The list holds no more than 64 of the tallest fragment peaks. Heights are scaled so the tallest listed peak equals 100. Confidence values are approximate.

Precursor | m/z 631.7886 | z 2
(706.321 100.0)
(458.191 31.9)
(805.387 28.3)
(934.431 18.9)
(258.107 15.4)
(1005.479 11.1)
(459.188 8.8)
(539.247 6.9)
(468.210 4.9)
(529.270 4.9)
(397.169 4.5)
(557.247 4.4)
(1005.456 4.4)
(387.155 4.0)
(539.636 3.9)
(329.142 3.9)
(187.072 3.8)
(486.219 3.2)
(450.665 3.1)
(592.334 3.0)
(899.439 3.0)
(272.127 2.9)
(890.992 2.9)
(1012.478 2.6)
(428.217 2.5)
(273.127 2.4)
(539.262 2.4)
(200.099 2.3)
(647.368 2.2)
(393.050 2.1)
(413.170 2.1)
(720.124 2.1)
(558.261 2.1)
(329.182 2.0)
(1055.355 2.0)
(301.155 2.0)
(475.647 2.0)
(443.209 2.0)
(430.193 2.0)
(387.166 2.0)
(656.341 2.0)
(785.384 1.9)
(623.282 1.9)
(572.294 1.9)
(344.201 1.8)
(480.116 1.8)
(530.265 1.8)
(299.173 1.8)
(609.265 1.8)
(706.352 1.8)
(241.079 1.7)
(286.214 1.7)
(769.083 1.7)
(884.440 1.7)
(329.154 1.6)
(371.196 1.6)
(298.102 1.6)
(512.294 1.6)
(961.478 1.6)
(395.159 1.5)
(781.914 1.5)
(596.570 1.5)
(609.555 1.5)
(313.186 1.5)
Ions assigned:
  609.265 y5
  706.321 y6
  805.387 y7
  934.431 y8
  1005.456 y9
  187.072 b2
  258.107 b3
  329.142 b4
  458.191 b5
  557.247 b6
  1012.478 b10
  539.247 b6-H2O
  430.193 a5
  623.282 parent-NH3^2
Call: DAAAEVPSRDTM
Estimated confidence: high, 99%
Elemental formula: C50H83N15O21S; Share of listed intensity explained: 64%; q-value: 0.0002; Protein match: Chromogranin-A (Chga, P26339); Protein's organism: Mus musculus

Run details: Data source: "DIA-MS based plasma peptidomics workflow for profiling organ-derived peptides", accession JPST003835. Derived from Mus musculus. Conditions of this sample: material: cerebellum; extract: endogenous peptide extract. No protease step here; the peptides were measured undigested. The instrument was timsTOF HT.